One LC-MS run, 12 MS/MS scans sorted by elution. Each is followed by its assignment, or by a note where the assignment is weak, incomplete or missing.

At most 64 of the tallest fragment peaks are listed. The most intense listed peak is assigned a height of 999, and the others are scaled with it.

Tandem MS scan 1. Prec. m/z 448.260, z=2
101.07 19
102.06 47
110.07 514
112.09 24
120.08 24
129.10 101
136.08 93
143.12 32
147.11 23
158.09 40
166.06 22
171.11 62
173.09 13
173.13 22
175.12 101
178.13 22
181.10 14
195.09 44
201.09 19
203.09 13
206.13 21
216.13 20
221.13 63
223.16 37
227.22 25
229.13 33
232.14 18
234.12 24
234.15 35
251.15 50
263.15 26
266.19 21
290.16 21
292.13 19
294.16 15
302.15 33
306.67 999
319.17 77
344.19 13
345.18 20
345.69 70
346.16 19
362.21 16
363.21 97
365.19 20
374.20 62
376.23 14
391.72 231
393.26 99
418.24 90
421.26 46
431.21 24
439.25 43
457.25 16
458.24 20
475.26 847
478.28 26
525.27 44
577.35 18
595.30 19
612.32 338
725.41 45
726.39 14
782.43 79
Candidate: LGLHGVSGR, probability 0.99
Specificity: one end was not made by the enzyme; Order taken from the database: none
Labelled peaks:
101.07 19 unassigned
102.06 47 unassigned
110.07 514 imm. H
112.09 24 imm. R-NH3
120.08 24 unassigned
129.10 101 unassigned
136.08 93 unassigned
143.12 32 a2+
147.11 23 unassigned
158.09 40 y1-NH3+
166.06 22 unassigned
171.11 62 b2+
173.09 13 unassigned
173.13 22 unassigned
175.12 101 y1+
178.13 22 unassigned
181.10 14 unassigned
195.09 44 internal-HG
201.09 19 unassigned
203.09 13 unassigned
206.13 21 unassigned
216.13 20 unassigned
221.13 63 unassigned
223.16 37 internal-LH-CO
227.22 25 unassigned
229.13 33 y5-H2O++
232.14 18 y2+
234.12 24 unassigned
234.15 35 unassigned
251.15 50 internal-LH
263.15 26 unassigned
266.19 21 b3-H2O+
290.16 21 unassigned
292.13 19 unassigned
294.16 15 internal-HGV
302.15 33 y3-NH3+
306.67 999 y6++
319.17 77 y3+
344.19 13 unassigned
345.18 20 unassigned
345.69 70 unassigned
346.16 19 unassigned
362.21 16 unassigned
363.21 97 y7++
365.19 20 internal-GLHG
374.20 62 unassigned
376.23 14 unassigned
391.72 231 y8++
393.26 99 a4+
418.24 90 y4+
421.26 46 b4+
431.21 24 unassigned
439.25 43 precursor-H2O++
457.25 16 y5-H2O+
458.24 20 y5-NH3+
475.26 847 y5+
478.28 26 b5+
525.27 44 unassigned
577.35 18 b6+
595.30 19 y6-NH3+
612.32 338 y6+
725.41 45 y7+
726.39 14 unassigned
782.43 79 y8+

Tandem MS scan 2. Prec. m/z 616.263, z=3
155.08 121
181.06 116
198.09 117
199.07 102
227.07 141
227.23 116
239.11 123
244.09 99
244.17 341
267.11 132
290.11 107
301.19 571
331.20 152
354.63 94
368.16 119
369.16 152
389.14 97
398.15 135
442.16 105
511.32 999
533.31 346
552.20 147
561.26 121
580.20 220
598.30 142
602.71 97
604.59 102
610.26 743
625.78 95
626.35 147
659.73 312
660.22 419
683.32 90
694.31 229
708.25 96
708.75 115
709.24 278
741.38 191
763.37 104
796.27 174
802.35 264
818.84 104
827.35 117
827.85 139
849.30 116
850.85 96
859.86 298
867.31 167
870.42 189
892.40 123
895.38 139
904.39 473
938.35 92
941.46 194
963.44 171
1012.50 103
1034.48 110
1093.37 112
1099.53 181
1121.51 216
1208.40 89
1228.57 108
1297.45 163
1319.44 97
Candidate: QDSEHESAAEDDPLGPK with a sodium ion in place of a proton (+21.982 Da); the site is not settled, probability 0.90
Labelled peaks:
155.08 121 internal-GP
181.06 116 unassigned
198.09 117 unassigned
199.07 102 unassigned
227.07 141 b2-NH3+
227.23 116 unassigned
239.11 123 internal-HE-CO
244.09 99 b2+
244.17 341 y2+
267.11 132 internal-HE
290.11 107 unassigned
301.19 571 y3+
331.20 152 unassigned
354.63 94 unassigned
368.16 119 unassigned
369.16 152 unassigned
389.14 97 unassigned
398.15 135 unassigned
442.16 105 unassigned
511.32 999 y5+
533.31 346 unassigned
552.20 147 unassigned
561.26 121 unassigned
580.20 220 unassigned
598.30 142 unassigned
602.71 97 b11-NH3++
604.59 102 unassigned
610.26 743 precursor-H2O+++
625.78 95 unassigned
626.35 147 y6+
659.73 312 b12-H2O++
660.22 419 b12-NH3++
683.32 90 y13++
694.31 229 unassigned
708.25 96 b13-H2O++
708.75 115 b13-NH3++
709.24 278 unassigned
741.38 191 y7+
763.37 104 unassigned
796.27 174 unassigned
802.35 264 y15++
818.84 104 unassigned
827.35 117 unassigned
827.85 139 unassigned
849.30 116 unassigned
850.85 96 b16++
859.86 298 y16++
867.31 167 unassigned
870.42 189 y8+
892.40 123 unassigned
895.38 139 unassigned
904.39 473 unassigned
938.35 92 unassigned
941.46 194 y9+
963.44 171 unassigned
1012.50 103 y10+
1034.48 110 unassigned
1093.37 112 unassigned
1099.53 181 y11+
1121.51 216 unassigned
1208.40 89 unassigned
1228.57 108 y12+
1297.45 163 unassigned
1319.44 97 b12-NH3+

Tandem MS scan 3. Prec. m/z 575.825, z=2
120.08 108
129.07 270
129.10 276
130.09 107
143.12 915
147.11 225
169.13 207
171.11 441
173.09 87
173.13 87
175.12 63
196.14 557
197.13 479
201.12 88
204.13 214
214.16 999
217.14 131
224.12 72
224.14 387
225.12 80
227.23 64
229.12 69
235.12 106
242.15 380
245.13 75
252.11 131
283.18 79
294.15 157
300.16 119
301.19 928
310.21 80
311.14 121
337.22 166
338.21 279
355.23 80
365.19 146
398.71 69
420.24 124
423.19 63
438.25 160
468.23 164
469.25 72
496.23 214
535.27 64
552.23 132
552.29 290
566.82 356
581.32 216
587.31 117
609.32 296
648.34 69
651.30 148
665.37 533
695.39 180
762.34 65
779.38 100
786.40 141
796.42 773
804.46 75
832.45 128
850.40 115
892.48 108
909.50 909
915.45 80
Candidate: QIIMLNHPGK, probability 0.99
Specificity: one end was not made by the enzyme; Order taken from the database: Q1-I2
Labelled peaks:
120.08 108 unassigned
129.07 270 unassigned
129.10 276 y1-H2O+
130.09 107 y1-NH3+
143.12 915 unassigned
147.11 225 y1+
169.13 207 unassigned
171.11 441 unassigned
173.09 87 unassigned
173.13 87 unassigned
175.12 63 unassigned
196.14 557 unassigned
197.13 479 unassigned
201.12 88 unassigned
204.13 214 y2+
214.16 999 a2+
217.14 131 internal-IM-CO
224.12 72 internal-NH-CO
224.14 387 b2-H2O+
225.12 80 b2-NH3+
227.23 64 unassigned
229.12 69 unassigned
235.12 106 internal-HP
242.15 380 b2+
245.13 75 internal-IM
252.11 131 internal-NH
283.18 79 y3-H2O+
294.15 157 unassigned
300.16 119 unassigned
301.19 928 y3+
310.21 80 unassigned
311.14 121 unassigned
337.22 166 b3-H2O+
338.21 279 b3-NH3+
355.23 80 b3+
365.19 146 internal-LNH
398.71 69 y7++
420.24 124 y4-H2O+
423.19 63 unassigned
438.25 160 y4+
468.23 164 unassigned
469.25 72 b4-NH3+
496.23 214 internal-MLNH
535.27 64 y5-NH3+
552.23 132 unassigned
552.29 290 y5+
566.82 356 precursor-H2O++
581.32 216 unassigned
587.31 117 unassigned
609.32 296 unassigned
648.34 69 y6-NH3+
651.30 148 unassigned
665.37 533 y6+
695.39 180 b6-H2O+
762.34 65 unassigned
779.38 100 unassigned
786.40 141 unassigned
796.42 773 y7+
804.46 75 unassigned
832.45 128 b7-H2O+
850.40 115 unassigned
892.48 108 y8-NH3+
909.50 909 y8+
915.45 80 unassigned

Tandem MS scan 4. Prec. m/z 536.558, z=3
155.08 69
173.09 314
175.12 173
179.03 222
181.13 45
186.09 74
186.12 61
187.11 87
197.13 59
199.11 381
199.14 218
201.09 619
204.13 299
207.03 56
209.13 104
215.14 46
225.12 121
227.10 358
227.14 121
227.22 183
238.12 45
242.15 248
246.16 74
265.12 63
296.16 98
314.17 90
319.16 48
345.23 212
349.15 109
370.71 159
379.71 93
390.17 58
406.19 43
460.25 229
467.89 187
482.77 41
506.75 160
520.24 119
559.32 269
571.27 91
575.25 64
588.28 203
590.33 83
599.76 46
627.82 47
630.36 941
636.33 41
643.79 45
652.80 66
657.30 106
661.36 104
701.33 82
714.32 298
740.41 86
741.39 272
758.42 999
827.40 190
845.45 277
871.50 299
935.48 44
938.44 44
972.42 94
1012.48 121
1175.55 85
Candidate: GC[+45.9877]PEYGQLGHNSDGK, probability 0.90
Labelled peaks:
155.08 69 unassigned
173.09 314 unassigned
175.12 173 unassigned
179.03 222 a2+
181.13 45 unassigned
186.09 74 unassigned
186.12 61 y2-H2O+
187.11 87 y2-NH3+
197.13 59 unassigned
199.11 381 unassigned
199.14 218 unassigned
201.09 619 unassigned
204.13 299 y2+
207.03 56 b2+
209.13 104 unassigned
215.14 46 unassigned
225.12 121 unassigned
227.10 358 unassigned
227.14 121 unassigned
227.22 183 unassigned
238.12 45 unassigned
242.15 248 unassigned
246.16 74 unassigned
265.12 63 unassigned
296.16 98 unassigned
314.17 90 unassigned
319.16 48 y3+
345.23 212 unassigned
349.15 109 y7-NH3++
370.71 159 unassigned
379.71 93 unassigned
390.17 58 internal-PEY
406.19 43 y4+
460.25 229 unassigned
467.89 187 y13+++
482.77 41 unassigned
506.75 160 y10++
520.24 119 y5+
559.32 269 unassigned
571.27 91 unassigned
575.25 64 internal-PEYGQ
588.28 203 y11++
590.33 83 unassigned
599.76 46 unassigned
627.82 47 unassigned
630.36 941 unassigned
636.33 41 unassigned
643.79 45 y12-H2O++
652.80 66 y12++
657.30 106 y6+
661.36 104 unassigned
701.33 82 y13++
714.32 298 y7+
740.41 86 unassigned
741.39 272 unassigned
758.42 999 unassigned
827.40 190 y8+
845.45 277 unassigned
871.50 299 unassigned
935.48 44 unassigned
938.44 44 y9-NH3+
972.42 94 unassigned
1012.48 121 y10+
1175.55 85 y11+

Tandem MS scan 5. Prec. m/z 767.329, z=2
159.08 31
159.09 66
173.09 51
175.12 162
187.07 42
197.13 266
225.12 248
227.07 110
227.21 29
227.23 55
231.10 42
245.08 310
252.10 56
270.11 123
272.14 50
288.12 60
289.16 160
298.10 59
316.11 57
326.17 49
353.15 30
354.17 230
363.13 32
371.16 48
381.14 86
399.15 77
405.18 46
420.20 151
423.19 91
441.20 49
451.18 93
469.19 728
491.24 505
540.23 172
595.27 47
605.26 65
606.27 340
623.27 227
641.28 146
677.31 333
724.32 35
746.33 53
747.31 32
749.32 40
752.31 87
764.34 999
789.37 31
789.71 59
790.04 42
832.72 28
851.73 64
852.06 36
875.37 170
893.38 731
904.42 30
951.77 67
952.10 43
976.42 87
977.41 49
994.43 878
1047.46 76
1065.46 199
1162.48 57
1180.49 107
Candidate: E(-h2o)LEDATESADAMNR, probability 0.45; alternatively ELE(-h2o)DATESADAMNR, probability 0.35; alternatively ELED(-h2o)ATESADAMNR, probability 0.05
Localization is not certain.
Labelled peaks (first sequence):
159.08 31 internal-SA
159.09 66 unassigned
173.09 51 internal-AT
175.12 162 y1+
187.07 42 internal-DA
197.13 266 a2+
225.12 248 b2+
227.07 110 internal-ED-H2O
227.21 29 unassigned
227.23 55 unassigned
231.10 42 internal-TE
245.08 310 internal-ED
252.10 56 unassigned
270.11 123 internal-DAT-H2O
272.14 50 y2-NH3+
288.12 60 internal-DAT
289.16 160 y2+
298.10 59 internal-EDA-H2O
316.11 57 internal-EDA
326.17 49 a3+
353.15 30 unassigned
354.17 230 b3+
363.13 32 unassigned
371.16 48 unassigned
381.14 86 unassigned
399.15 77 unassigned
405.18 46 unassigned
420.20 151 y3+
423.19 91 unassigned
441.20 49 a4+
451.18 93 b4-H2O+
469.19 728 b4+
491.24 505 y4+
540.23 172 b5+
595.27 47 unassigned
605.26 65 unassigned
606.27 340 y5+
623.27 227 b6-H2O+
641.28 146 b6+
677.31 333 y6+
724.32 35 unassigned
746.33 53 y7-H2O+
747.31 32 y7-NH3+
749.32 40 unassigned
752.31 87 b7-H2O+
764.34 999 y7+
789.37 31 unassigned
789.71 59 unassigned
790.04 42 unassigned
832.72 28 unassigned
851.73 64 unassigned
852.06 36 unassigned
875.37 170 y8-H2O+
893.38 731 y8+
904.42 30 unassigned
951.77 67 unassigned
952.10 43 unassigned
976.42 87 y9-H2O+
977.41 49 y9-NH3+
994.43 878 y9+
1047.46 76 y10-H2O+
1065.46 199 y10+
1162.48 57 y11-H2O+
1180.49 107 y11+

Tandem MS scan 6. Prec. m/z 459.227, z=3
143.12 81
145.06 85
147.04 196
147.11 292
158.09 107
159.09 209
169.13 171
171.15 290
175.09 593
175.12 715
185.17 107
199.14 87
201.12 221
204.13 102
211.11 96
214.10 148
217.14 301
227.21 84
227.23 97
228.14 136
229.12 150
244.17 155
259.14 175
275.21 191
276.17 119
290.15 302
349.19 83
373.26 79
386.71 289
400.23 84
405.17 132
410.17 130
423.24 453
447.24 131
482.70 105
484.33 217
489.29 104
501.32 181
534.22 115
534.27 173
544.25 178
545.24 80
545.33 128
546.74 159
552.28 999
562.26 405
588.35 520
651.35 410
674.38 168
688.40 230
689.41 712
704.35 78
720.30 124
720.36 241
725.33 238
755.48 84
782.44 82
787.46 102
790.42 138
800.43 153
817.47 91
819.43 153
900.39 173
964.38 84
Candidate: KGNFN(deam)YVEFTR, probability 0.85; alternatively KGN(deam)FNYVEFTR, probability 0.15
Localization is not certain.
Order taken from the database: K1-F4
Labelled peaks (first sequence):
143.12 81 unassigned
145.06 85 unassigned
147.04 196 unassigned
147.11 292 unassigned
158.09 107 y1-NH3+
159.09 209 unassigned
169.13 171 unassigned
171.15 290 unassigned
175.09 593 unassigned
175.12 715 y1+
185.17 107 unassigned
199.14 87 unassigned
201.12 221 unassigned
204.13 102 unassigned
211.11 96 unassigned
214.10 148 unassigned
217.14 301 unassigned
227.21 84 unassigned
227.23 97 unassigned
228.14 136 unassigned
229.12 150 unassigned
244.17 155 unassigned
259.14 175 y2-NH3+
275.21 191 unassigned
276.17 119 y2+
290.15 302 unassigned
349.19 83 unassigned
373.26 79 unassigned
386.71 289 unassigned
400.23 84 unassigned
405.17 132 unassigned
410.17 130 unassigned
423.24 453 y3+
447.24 131 b4+
482.70 105 unassigned
484.33 217 unassigned
489.29 104 unassigned
501.32 181 unassigned
534.22 115 unassigned
534.27 173 y4-H2O+
544.25 178 b5-H2O+
545.24 80 b5-NH3+
545.33 128 unassigned
546.74 159 unassigned
552.28 999 y4+
562.26 405 b5+
588.35 520 unassigned
651.35 410 y5+
674.38 168 unassigned
688.40 230 unassigned
689.41 712 unassigned
704.35 78 unassigned
720.30 124 unassigned
720.36 241 unassigned
725.33 238 b6+
755.48 84 unassigned
782.44 82 unassigned
787.46 102 unassigned
790.42 138 unassigned
800.43 153 unassigned
817.47 91 unassigned
819.43 153 unassigned
900.39 173 unassigned
964.38 84 unassigned

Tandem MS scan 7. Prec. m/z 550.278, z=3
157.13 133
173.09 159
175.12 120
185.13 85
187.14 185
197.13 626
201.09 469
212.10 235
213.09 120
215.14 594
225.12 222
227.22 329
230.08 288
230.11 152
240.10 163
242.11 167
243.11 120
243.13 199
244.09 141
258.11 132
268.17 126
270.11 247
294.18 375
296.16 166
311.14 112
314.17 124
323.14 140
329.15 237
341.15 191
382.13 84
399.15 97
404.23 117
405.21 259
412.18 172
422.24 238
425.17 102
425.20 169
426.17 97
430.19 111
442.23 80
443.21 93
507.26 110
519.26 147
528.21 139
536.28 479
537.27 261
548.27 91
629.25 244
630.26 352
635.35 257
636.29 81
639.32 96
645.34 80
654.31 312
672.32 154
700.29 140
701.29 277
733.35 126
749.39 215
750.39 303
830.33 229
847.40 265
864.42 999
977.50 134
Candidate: ELAEQTLN(deam)NVNQFK, probability 0.55; alternatively ELAEQTLNN(deam)VNQFK, probability 0.45
Localization is not certain.
Labelled peaks (first sequence):
157.13 133 internal-LA-CO
173.09 159 internal-AE-CO
175.12 120 unassigned
185.13 85 internal-LA
187.14 185 unassigned
197.13 626 unassigned
201.09 469 internal-AE
212.10 235 internal-QT-H2O
213.09 120 unassigned
215.14 594 a2+
225.12 222 b2-H2O+
227.22 329 unassigned
230.08 288 internal-N(deam)N
230.11 152 internal-QT
240.10 163 internal-EQ-H2O
242.11 167 unassigned
243.11 120 internal-NQ
243.13 199 b2+
244.09 141 unassigned
258.11 132 internal-EQ
268.17 126 unassigned
270.11 247 unassigned
294.18 375 y2+
296.16 166 b3-H2O+
311.14 112 internal-AEQ-H2O
314.17 124 b3+
323.14 140 unassigned
329.15 237 internal-AEQ
341.15 191 unassigned
382.13 84 unassigned
399.15 97 unassigned
404.23 117 y3-H2O+
405.21 259 y3-NH3+
412.18 172 unassigned
422.24 238 y3+
425.17 102 unassigned
425.20 169 b4-H2O+
426.17 97 unassigned
430.19 111 internal-AEQT
442.23 80 internal-LAEQ
443.21 93 b4+
507.26 110 unassigned
519.26 147 y4-NH3+
528.21 139 unassigned
536.28 479 y4+
537.27 261 unassigned
548.27 91 unassigned
629.25 244 unassigned
630.26 352 unassigned
635.35 257 y5+
636.29 81 unassigned
639.32 96 unassigned
645.34 80 unassigned
654.31 312 b6-H2O+
672.32 154 b6+
700.29 140 unassigned
701.29 277 unassigned
733.35 126 unassigned
749.39 215 y6+
750.39 303 unassigned
830.33 229 unassigned
847.40 265 y7-NH3+
864.42 999 y7+
977.50 134 y8+

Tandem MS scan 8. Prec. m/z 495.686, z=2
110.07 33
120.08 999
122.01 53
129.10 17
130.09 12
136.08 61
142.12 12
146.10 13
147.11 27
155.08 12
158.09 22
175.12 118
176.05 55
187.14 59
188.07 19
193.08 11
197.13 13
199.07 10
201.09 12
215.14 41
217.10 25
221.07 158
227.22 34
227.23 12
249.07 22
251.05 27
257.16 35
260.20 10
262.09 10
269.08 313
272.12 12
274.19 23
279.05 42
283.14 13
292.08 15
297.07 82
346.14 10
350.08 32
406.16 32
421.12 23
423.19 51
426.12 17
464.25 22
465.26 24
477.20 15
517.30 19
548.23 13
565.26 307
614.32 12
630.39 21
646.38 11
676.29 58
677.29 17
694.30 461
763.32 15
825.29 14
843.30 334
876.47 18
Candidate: FC[+45.9877]EAAC[+45.9877]VR, probability 0.85
Labelled peaks:
110.07 33 unassigned
120.08 999 imm. F
122.01 53 unassigned
129.10 17 unassigned
130.09 12 unassigned
136.08 61 unassigned
142.12 12 unassigned
146.10 13 unassigned
147.11 27 unassigned
155.08 12 unassigned
158.09 22 y1-NH3+
175.12 118 y1+
176.05 55 unassigned
187.14 59 unassigned
188.07 19 unassigned
193.08 11 unassigned
197.13 13 unassigned
199.07 10 unassigned
201.09 12 internal-EA
215.14 41 unassigned
217.10 25 unassigned
221.07 158 unassigned
227.22 34 unassigned
227.23 12 unassigned
249.07 22 internal-C[+45.9877]V
251.05 27 internal-C[+45.9877]E-CO
257.16 35 y2-NH3+
260.20 10 unassigned
262.09 10 unassigned
269.08 313 a2+
272.12 12 internal-EAA
274.19 23 y2+
279.05 42 internal-C[+45.9877]E
283.14 13 unassigned
292.08 15 internal-AAC[+45.9877]
297.07 82 b2+
346.14 10 unassigned
350.08 32 internal-C[+45.9877]EA
406.16 32 y3-NH3+
421.12 23 internal-C[+45.9877]EAA
423.19 51 y3+
426.12 17 b3+
464.25 22 unassigned
465.26 24 unassigned
477.20 15 y4-NH3+
517.30 19 unassigned
548.23 13 y5-NH3+
565.26 307 y5+
614.32 12 unassigned
630.39 21 unassigned
646.38 11 unassigned
676.29 58 y6-H2O+
677.29 17 unassigned
694.30 461 y6+
763.32 15 unassigned
825.29 14 y7-H2O+
843.30 334 y7+
876.47 18 unassigned

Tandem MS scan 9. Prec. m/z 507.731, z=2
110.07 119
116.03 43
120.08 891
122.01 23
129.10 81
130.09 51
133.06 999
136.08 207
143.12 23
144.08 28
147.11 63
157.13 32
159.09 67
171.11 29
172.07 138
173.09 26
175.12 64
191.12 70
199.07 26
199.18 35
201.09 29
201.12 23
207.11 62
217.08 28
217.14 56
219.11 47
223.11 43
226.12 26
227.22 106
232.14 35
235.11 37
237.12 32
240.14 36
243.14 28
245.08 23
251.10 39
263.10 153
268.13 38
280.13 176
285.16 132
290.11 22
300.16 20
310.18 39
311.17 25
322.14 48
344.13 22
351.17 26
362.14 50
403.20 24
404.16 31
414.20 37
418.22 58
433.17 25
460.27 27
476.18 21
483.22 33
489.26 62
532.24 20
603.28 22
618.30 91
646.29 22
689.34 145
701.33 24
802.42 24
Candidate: NGLESYAFN, probability 0.99
Specificity: one end was not made by the enzyme; Order taken from the database: N1-G2, S5-Y6
Labelled peaks:
110.07 119 unassigned
116.03 43 y1-NH3+
120.08 891 imm. F
122.01 23 unassigned
129.10 81 unassigned
130.09 51 unassigned
133.06 999 y1+
136.08 207 imm. Y
143.12 23 internal-GL-CO
144.08 28 a2+
147.11 63 unassigned
157.13 32 unassigned
159.09 67 unassigned
171.11 29 internal-GL
172.07 138 b2+
173.09 26 unassigned
175.12 64 unassigned
191.12 70 internal-AF-CO
199.07 26 internal-ES-H2O
199.18 35 unassigned
201.09 29 unassigned
201.12 23 unassigned
207.11 62 internal-YA-CO
217.08 28 internal-ES
217.14 56 unassigned
219.11 47 internal-AF
223.11 43 internal-SY-CO
226.12 26 unassigned
227.22 106 unassigned
232.14 35 unassigned
235.11 37 internal-YA
237.12 32 unassigned
240.14 36 unassigned
243.14 28 internal-LE
245.08 23 unassigned
251.10 39 internal-SY
263.10 153 y2-NH3+
268.13 38 b3-NH3+
280.13 176 y2+
285.16 132 b3+
290.11 22 unassigned
300.16 20 internal-GLE
310.18 39 unassigned
311.17 25 unassigned
322.14 48 internal-SYA
344.13 22 unassigned
351.17 26 y3+
362.14 50 unassigned
403.20 24 unassigned
404.16 31 unassigned
414.20 37 b4+
418.22 58 unassigned
433.17 25 unassigned
460.27 27 unassigned
476.18 21 unassigned
483.22 33 b5-H2O+
489.26 62 unassigned
532.24 20 unassigned
603.28 22 unassigned
618.30 91 unassigned
646.29 22 b6-H2O+
689.34 145 unassigned
701.33 24 unassigned
802.42 24 unassigned

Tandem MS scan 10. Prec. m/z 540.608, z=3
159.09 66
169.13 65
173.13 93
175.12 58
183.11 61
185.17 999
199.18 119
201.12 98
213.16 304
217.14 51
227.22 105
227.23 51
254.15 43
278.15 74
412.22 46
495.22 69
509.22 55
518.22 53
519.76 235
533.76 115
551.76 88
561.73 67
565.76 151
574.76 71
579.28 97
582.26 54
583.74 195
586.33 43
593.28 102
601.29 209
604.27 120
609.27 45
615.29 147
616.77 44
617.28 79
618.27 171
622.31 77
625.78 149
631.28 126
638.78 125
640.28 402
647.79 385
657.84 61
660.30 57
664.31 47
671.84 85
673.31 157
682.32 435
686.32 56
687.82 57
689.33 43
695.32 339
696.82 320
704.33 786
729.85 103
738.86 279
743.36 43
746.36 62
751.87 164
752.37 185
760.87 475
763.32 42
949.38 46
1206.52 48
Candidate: VLLSAVTENTYLMK + a calcium ion in place of two protons (+37.947 Da) (site open), probability 0.40
Labelled peaks:
159.09 66 unassigned
169.13 65 unassigned
173.13 93 internal-LS-CO
175.12 58 unassigned
183.11 61 internal-LS-H2O
185.17 999 a2+
199.18 119 unassigned
201.12 98 internal-LS
213.16 304 b2+
217.14 51 unassigned
227.22 105 unassigned
227.23 51 unassigned
254.15 43 unassigned
278.15 74 y2+
412.22 46 unassigned
495.22 69 unassigned
509.22 55 unassigned
518.22 53 unassigned
519.76 235 unassigned
533.76 115 unassigned
551.76 88 unassigned
561.73 67 unassigned
565.76 151 unassigned
574.76 71 unassigned
579.28 97 unassigned
582.26 54 unassigned
583.74 195 unassigned
586.33 43 unassigned
593.28 102 unassigned
601.29 209 unassigned
604.27 120 y10++
609.27 45 unassigned
615.29 147 unassigned
616.77 44 unassigned
617.28 79 unassigned
618.27 171 unassigned
622.31 77 unassigned
625.78 149 unassigned
631.28 126 unassigned
638.78 125 y11-H2O++
640.28 402 unassigned
647.79 385 y11++
657.84 61 unassigned
660.30 57 unassigned
664.31 47 unassigned
671.84 85 unassigned
673.31 157 unassigned
682.32 435 unassigned
686.32 56 unassigned
687.82 57 unassigned
689.33 43 unassigned
695.32 339 y12-H2O++
696.82 320 unassigned
704.33 786 y12++
729.85 103 unassigned
738.86 279 unassigned
743.36 43 unassigned
746.36 62 unassigned
751.87 164 y13-H2O++
752.37 185 y6-NH3+
760.87 475 y13++
763.32 42 unassigned
949.38 46 unassigned
1206.52 48 unassigned

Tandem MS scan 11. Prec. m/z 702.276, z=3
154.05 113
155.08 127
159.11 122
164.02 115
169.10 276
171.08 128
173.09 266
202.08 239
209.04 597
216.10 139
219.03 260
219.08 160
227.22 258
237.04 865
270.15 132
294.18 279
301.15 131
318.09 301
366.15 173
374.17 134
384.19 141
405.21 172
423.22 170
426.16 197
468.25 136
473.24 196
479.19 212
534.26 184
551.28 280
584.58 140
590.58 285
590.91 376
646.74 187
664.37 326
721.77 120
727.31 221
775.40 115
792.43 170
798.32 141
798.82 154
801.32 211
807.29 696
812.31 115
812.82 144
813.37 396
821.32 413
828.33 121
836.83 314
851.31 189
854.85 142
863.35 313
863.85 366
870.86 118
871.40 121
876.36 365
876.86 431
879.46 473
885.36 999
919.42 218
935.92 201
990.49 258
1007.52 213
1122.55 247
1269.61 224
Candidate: C(mmts)SVPATNSVFSDPC(mmts)VGTYK and a calcium ion in place of two protons (+37.947 Da), position not fixed by the fragments, probability 0.40
Labelled peaks:
154.05 113 unassigned
155.08 127 unassigned
159.11 122 unassigned
164.02 115 unassigned
169.10 276 unassigned
171.08 128 unassigned
173.09 266 unassigned
202.08 239 unassigned
209.04 597 a2+
216.10 139 unassigned
219.03 260 b2-H2O+
219.08 160 unassigned
227.22 258 unassigned
237.04 865 b2+
270.15 132 internal-PAT
294.18 279 unassigned
301.15 131 internal-NSV
318.09 301 b3-H2O+
366.15 173 unassigned
374.17 134 internal-ATNS
384.19 141 internal-PATN
405.21 172 unassigned
423.22 170 unassigned
426.16 197 unassigned
468.25 136 y4+
473.24 196 unassigned
479.19 212 unassigned
534.26 184 unassigned
551.28 280 unassigned
584.58 140 unassigned
590.58 285 y16+++
590.91 376 y16+++ isotope
646.74 187 unassigned
664.37 326 unassigned
721.77 120 unassigned
727.31 221 unassigned
775.40 115 unassigned
792.43 170 unassigned
798.32 141 unassigned
798.82 154 unassigned
801.32 211 y14++
807.29 696 unassigned
812.31 115 unassigned
812.82 144 unassigned
813.37 396 y7+
821.32 413 unassigned
828.33 121 y15-NH3++
836.83 314 y15++
851.31 189 unassigned
854.85 142 unassigned
863.35 313 unassigned
863.85 366 unassigned
870.86 118 unassigned
871.40 121 unassigned
876.36 365 y16-H2O++
876.86 431 y16-NH3++
879.46 473 unassigned
885.36 999 y16++
919.42 218 unassigned
935.92 201 unassigned
990.49 258 unassigned
1007.52 213 unassigned
1122.55 247 unassigned
1269.61 224 unassigned

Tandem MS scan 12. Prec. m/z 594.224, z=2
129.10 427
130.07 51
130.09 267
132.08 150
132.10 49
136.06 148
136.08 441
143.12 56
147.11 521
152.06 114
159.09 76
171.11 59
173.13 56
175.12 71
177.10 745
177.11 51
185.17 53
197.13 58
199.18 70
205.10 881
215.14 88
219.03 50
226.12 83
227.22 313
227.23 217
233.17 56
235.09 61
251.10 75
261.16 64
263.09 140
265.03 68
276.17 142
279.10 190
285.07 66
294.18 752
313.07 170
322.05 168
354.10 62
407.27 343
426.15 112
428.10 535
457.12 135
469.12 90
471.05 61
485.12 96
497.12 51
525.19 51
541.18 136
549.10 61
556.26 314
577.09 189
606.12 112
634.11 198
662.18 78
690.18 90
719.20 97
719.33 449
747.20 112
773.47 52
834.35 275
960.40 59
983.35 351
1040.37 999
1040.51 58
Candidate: FGC[+45.9877]DYC[+45.9877]LFK, probability 0.90
Labelled peaks:
129.10 427 y1-H2O+
130.07 51 unassigned
130.09 267 y1-NH3+
132.08 150 unassigned
132.10 49 unassigned
136.06 148 unassigned
136.08 441 imm. Y
143.12 56 unassigned
147.11 521 y1+
152.06 114 unassigned
159.09 76 unassigned
171.11 59 unassigned
173.13 56 unassigned
175.12 71 unassigned
177.10 745 a2+
177.11 51 unassigned
185.17 53 unassigned
197.13 58 unassigned
199.18 70 unassigned
205.10 881 b2+
215.14 88 unassigned
219.03 50 unassigned
226.12 83 unassigned
227.22 313 unassigned
227.23 217 unassigned
233.17 56 internal-LF-CO
235.09 61 internal-C[+45.9877]L-CO
251.10 75 internal-DY-CO
261.16 64 internal-LF
263.09 140 internal-C[+45.9877]L
265.03 68 internal-C[+45.9877]D
276.17 142 y2-H2O+
279.10 190 internal-DY
285.07 66 internal-YC[+45.9877]-CO
294.18 752 y2+
313.07 170 internal-YC[+45.9877]
322.05 168 internal-GC[+45.9877]D
354.10 62 b3+
407.27 343 y3+
426.15 112 internal-YC[+45.9877]L
428.10 535 internal-C[+45.9877]DY
457.12 135 unassigned
469.12 90 b4+
471.05 61 unassigned
485.12 96 internal-GC[+45.9877]DY
497.12 51 unassigned
525.19 51 unassigned
541.18 136 internal-DYC[+45.9877]L
549.10 61 unassigned
556.26 314 y4+
577.09 189 internal-C[+45.9877]DYC[+45.9877]
606.12 112 unassigned
634.11 198 unassigned
662.18 78 unassigned
690.18 90 unassigned
719.20 97 unassigned
719.33 449 y5+
747.20 112 unassigned
773.47 52 unassigned
834.35 275 y6+
960.40 59 unassigned
983.35 351 y7+
1040.37 999 y8+
1040.51 58 unassigned

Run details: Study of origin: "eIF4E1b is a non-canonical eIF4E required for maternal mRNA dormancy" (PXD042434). The origin of the sample is Danio rerio. The peptides come from proteins digested with trypsin. MS/MS fragmentation: HCD.